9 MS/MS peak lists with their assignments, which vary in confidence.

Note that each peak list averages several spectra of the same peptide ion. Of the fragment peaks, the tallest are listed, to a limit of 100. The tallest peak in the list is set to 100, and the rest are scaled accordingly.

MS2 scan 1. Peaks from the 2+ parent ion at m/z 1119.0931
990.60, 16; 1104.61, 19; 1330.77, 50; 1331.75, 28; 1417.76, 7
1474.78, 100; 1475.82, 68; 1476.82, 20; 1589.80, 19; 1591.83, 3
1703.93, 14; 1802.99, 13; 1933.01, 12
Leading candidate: (itraq8)-MVLDGSPENPIEYITVR [90%]
Modified residues: an iTRAQ 8-plex tag on the N-terminus
Elemental formula: C92[13C]7H161N24[15N]O31S
Ions assigned: 990.60 y8 | 1104.61 y9 | 1330.77 y11 | 1417.76 y12 | 1474.78 y13 | 1589.80 y14 | 1331.75 y11 iso1 | 1475.82 y13 iso1

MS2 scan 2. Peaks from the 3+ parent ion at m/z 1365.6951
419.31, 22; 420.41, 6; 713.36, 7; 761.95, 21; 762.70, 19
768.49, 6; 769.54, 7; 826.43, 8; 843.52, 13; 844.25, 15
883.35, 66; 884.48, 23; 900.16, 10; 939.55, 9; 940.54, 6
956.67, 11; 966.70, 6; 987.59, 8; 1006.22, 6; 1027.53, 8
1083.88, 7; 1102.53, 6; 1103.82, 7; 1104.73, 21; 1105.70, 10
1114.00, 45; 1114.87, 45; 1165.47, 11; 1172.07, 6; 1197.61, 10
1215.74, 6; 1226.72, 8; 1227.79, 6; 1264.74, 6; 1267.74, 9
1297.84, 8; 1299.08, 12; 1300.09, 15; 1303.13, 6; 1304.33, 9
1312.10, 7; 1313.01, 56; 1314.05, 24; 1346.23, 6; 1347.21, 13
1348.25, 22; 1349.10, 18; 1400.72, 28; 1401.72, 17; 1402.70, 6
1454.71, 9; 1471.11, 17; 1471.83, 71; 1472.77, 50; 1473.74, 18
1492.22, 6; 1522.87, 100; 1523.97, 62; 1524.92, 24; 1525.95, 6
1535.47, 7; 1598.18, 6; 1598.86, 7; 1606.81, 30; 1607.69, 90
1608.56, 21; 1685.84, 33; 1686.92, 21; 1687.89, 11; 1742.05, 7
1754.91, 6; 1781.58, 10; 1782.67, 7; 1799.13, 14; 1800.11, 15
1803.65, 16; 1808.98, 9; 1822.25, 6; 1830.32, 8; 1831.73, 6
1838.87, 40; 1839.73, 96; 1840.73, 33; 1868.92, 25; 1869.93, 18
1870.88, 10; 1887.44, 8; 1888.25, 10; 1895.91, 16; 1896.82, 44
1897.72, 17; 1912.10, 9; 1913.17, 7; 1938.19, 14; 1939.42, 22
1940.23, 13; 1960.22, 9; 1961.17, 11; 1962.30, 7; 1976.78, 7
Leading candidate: (itraq8)-WNYDGSSTGQAPGQDSEVILYPQAIFK(itraq8)DPFR [99%]
Modified residues: an iTRAQ 8-plex tag on the N-terminus and an iTRAQ 8-plex tag on K27
Elemental formula: C172[13C]14H276N46[15N]2O56
Ions assigned: 419.31 y3 | 966.70 y5 | 1297.84 y8 | 1522.87 y10 | 761.95 y10 2+ | 1685.84 y11 | 1799.13 y12 | 900.16 y12 2+ | 1912.10 y13 | 956.67 y13 2+ | 1006.22 y14 2+ | 1172.07 y17 2+ | 1313.01 y20 2+ | 1348.25 y21 2+ | 1606.81 y27 2+ | 768.49 b3 | 883.35 b4 | 1027.53 b6 | 1215.74 b8 | 1400.72 b10 | 1471.83 b11 | 1868.92 b15 | 1781.58 b27 2+ | 1838.87 b28 2+ | 1887.44 b29 2+ | 1197.61 b8-H2O | 1454.71 b11-NH3 | 843.52 y19 3+ or y11 2+ | 1114.00 y16 2+ or y6 | 420.41 y3 iso1 | 884.48 b4 iso1 | 1401.72 b10 iso1 | 1472.77 b11 iso1 | 1523.97 y10 iso1 | 1686.92 y11 iso1 | 1800.11 y12 iso1 | 1869.93 b15 iso1 | 1913.17 y13 iso1

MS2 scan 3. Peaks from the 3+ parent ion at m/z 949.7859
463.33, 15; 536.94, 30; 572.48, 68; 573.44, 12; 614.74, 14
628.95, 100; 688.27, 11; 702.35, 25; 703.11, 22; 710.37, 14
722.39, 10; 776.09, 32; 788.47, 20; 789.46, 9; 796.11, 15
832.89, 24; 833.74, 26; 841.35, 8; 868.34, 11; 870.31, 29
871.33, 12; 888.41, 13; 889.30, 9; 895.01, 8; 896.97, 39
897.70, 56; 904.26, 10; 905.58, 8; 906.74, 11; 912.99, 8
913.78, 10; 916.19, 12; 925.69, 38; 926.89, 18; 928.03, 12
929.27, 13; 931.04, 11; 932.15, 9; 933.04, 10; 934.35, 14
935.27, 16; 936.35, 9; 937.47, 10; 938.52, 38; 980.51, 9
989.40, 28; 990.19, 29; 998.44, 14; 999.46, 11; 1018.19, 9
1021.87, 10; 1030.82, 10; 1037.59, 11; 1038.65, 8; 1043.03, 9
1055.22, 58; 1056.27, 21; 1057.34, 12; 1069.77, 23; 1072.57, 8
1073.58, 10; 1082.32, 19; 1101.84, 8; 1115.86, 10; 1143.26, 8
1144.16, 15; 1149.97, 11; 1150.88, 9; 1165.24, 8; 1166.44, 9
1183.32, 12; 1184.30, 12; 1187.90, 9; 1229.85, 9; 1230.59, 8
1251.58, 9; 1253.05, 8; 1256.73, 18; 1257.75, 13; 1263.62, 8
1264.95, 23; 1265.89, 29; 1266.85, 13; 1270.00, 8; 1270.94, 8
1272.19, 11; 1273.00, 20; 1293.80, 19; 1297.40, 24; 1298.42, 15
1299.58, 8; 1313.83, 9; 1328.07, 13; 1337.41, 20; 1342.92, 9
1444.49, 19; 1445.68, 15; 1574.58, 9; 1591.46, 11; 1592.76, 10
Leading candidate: (itraq8)-AVELAHFALFFNQGQC(cam)C(cam)C(cam)AGSR [99%]
Modified residues: an iTRAQ 8-plex tag on the N-terminus, carbamidomethylation on C16, carbamidomethylation on C17 and carbamidomethylation on C18
Elemental formula: C116[13C]7H187N36[15N]O35S3
Ions assigned: 710.37 y6 | 870.31 y7 | 998.44 y8 | 1055.22 y9 | 1183.32 y10 | 1297.40 y11 | 1444.49 y12 | 788.47 b5 | 463.33 b6 2+ | 1072.57 b7 | 536.94 b7 2+ | 572.48 b8 2+ | 1256.73 b9 | 628.95 b9 2+ | 702.35 b10 2+ | 776.09 b11 2+ | 832.89 b12 2+ | 896.97 b13 2+ | 925.69 b14 2+ | 989.40 b15 2+ | 1069.77 b16 2+ | 1293.80 b20 2+ | 789.46 b5 iso1 | 871.33 y7 iso1 | 999.46 y8 iso1 | 1056.27 y9 iso1 | 1257.75 b9 iso1 | 1298.42 y11 iso1 | 1445.68 y12 iso1

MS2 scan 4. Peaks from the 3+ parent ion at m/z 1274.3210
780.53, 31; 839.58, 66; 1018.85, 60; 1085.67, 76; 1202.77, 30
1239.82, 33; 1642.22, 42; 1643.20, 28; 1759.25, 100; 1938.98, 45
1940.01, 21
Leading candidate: (itraq8)-YMTDMITYAETDVVVVGAGSAGLSAAYEISK(itraq8) [60%]
Ions assigned: 780.53 y4 | 1085.67 y7 | 1018.85 b15 2+ | 1239.82 b21 2+ | 1642.22 b29 2+

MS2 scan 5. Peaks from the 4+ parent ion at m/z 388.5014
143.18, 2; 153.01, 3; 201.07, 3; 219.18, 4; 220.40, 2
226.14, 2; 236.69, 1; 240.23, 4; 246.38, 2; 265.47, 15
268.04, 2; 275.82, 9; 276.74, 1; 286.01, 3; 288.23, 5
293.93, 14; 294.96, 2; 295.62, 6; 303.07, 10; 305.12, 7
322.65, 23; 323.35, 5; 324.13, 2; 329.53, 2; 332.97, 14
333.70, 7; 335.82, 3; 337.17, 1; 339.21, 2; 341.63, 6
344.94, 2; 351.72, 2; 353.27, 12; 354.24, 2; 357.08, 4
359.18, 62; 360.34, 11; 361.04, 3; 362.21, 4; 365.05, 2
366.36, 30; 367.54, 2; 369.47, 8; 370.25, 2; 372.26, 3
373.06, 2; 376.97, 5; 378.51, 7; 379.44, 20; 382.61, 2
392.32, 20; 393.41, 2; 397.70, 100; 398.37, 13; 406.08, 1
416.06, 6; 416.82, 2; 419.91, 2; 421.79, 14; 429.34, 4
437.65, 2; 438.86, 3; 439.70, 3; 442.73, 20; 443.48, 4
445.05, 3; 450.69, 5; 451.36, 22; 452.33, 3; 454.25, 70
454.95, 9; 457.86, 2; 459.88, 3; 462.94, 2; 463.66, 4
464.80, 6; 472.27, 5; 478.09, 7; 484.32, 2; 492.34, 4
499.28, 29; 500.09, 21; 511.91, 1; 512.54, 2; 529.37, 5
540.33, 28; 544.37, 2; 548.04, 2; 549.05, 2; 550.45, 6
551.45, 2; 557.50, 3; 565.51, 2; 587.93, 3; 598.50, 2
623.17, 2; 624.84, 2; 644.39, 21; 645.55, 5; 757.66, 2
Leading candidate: (itraq8)-GK(itraq8)LN(deam)GIALR [99%]
Modified residues: an iTRAQ 8-plex tag on the N-terminus, an iTRAQ 8-plex tag on K2 and deamidation on N4
Elemental formula: C55[13C]14H123N19[15N]2O18
Ions assigned: 288.23 y2 | 359.18 y3 | 472.27 y4 | 529.37 y5 | 265.47 y5 2+ | 644.39 y6 | 322.65 y6 2+ | 379.44 y7 2+ | 362.21 b1 | 454.25 b3 2+ | 540.33 b5 2+ | 397.70 b2 2+ or y8 3+ | 360.34 y3 iso1 | 645.55 y6 iso1

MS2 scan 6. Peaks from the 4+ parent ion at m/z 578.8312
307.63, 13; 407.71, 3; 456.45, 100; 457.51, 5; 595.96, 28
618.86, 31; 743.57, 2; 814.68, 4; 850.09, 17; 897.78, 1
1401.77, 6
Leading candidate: (itraq8)-TPEEALMILVPEAYK(itraq8) [90%]
Modified residues: an iTRAQ 8-plex tag on the N-terminus and an iTRAQ 8-plex tag on K15
Elemental formula: C92[13C]14H174N22[15N]2O30S
Ions assigned: 307.63 y2 2+ | 407.71 y4 2+ | 456.45 y5 2+ | 618.86 y8 2+ | 1401.77 b10 | 850.09 b13 2+

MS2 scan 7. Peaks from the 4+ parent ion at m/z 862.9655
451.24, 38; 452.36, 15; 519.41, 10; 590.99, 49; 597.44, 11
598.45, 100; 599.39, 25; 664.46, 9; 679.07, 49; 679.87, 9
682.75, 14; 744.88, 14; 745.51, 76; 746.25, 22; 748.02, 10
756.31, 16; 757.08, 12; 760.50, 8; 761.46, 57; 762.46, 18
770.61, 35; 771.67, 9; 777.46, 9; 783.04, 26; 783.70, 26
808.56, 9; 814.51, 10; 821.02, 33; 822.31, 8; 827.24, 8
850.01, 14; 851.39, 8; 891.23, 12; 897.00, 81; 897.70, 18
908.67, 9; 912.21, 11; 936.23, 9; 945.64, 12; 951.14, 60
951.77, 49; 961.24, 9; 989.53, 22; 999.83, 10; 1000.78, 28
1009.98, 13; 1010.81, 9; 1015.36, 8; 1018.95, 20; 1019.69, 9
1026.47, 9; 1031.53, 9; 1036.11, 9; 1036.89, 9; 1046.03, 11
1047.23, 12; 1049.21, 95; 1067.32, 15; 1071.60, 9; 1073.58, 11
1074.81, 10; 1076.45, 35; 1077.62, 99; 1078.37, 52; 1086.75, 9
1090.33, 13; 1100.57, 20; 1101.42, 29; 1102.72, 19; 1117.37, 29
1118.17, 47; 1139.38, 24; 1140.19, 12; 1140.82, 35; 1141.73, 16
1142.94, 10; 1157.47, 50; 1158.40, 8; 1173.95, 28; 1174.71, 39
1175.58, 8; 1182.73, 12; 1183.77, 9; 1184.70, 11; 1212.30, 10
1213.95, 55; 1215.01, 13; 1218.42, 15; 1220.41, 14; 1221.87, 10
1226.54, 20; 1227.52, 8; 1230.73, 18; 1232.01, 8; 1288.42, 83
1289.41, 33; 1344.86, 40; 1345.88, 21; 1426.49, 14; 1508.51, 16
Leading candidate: (itraq8)-VDGDGK(itraq8)PYVTDNSNYIIDLYFK(itraq8) [99%]
Modified residues: an iTRAQ 8-plex tag on the N-terminus, an iTRAQ 8-plex tag on K6 and an iTRAQ 8-plex tag on K22
Elemental formula: C137[13C]21H242N35[15N]3O47
Ions assigned: 451.24 y1 | 598.45 y2 | 761.46 y3 | 989.53 y5 | 1102.72 y6 | 1086.75 y15 2+ | 519.41 b2 | 590.99 b6 2+ | 770.61 b9 2+ | 821.02 b10 2+ | 1036.11 b14 2+ | 1230.73 b17 2+ | 1288.42 b18 2+ | 1344.86 b19 2+ | 1426.49 b20 2+ | 452.36 y1 iso1 | 599.39 y2 iso1 | 762.46 y3 iso1

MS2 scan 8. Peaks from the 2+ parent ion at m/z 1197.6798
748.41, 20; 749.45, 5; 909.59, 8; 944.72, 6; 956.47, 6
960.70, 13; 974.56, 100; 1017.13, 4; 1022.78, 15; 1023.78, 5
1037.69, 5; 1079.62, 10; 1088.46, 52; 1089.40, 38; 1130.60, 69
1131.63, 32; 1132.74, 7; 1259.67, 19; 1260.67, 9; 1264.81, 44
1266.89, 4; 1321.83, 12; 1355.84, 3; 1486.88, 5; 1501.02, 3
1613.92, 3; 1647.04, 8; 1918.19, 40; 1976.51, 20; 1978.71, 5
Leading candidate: (itraq8)-GDK(itraq8)LIEGVPETLDMLR [99%]
Modified residues: an iTRAQ 8-plex tag on the N-terminus and an iTRAQ 8-plex tag on K3
Elemental formula: C91[13C]14H180N26[15N]2O32S
Ions assigned: 748.41 y6 | 974.56 y8 | 1130.60 y10 | 1259.67 y11 | 1918.19 y14 | 1017.13 y15 2+ | 909.59 b3 | 1022.78 b4 | 1264.81 b6 | 1321.83 b7 | 1647.04 b10 | 956.47 y8-H2O | 1355.84 y12-NH3 | 1501.02 b9-NH3 | 749.45 y6 iso1 | 1023.78 b4 iso1 | 1131.63 y10 iso1 | 1260.67 y11 iso1

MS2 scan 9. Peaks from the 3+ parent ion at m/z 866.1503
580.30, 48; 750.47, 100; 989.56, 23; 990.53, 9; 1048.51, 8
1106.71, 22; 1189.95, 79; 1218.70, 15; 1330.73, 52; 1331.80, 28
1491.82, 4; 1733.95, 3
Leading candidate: (itraq8)-LSEELLDLLC(cam)ENLGLEK(itraq8) [90%]
Modified residues: an iTRAQ 8-plex tag on the N-terminus, carbamidomethylation on C10 and an iTRAQ 8-plex tag on K17
Elemental formula: C100[13C]14H194N26[15N]2O37S
Ions assigned: 580.30 y2 | 750.47 y4 | 1106.71 y7 | 989.56 b6 | 1330.73 b9 | 1733.95 b12 | 990.53 b6 iso1 | 1331.80 b9 iso1

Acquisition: The sample comes from Arabidopsis thaliana. Fragmentation technique: CID. Fragment m/z values are accurate only to about 0.5.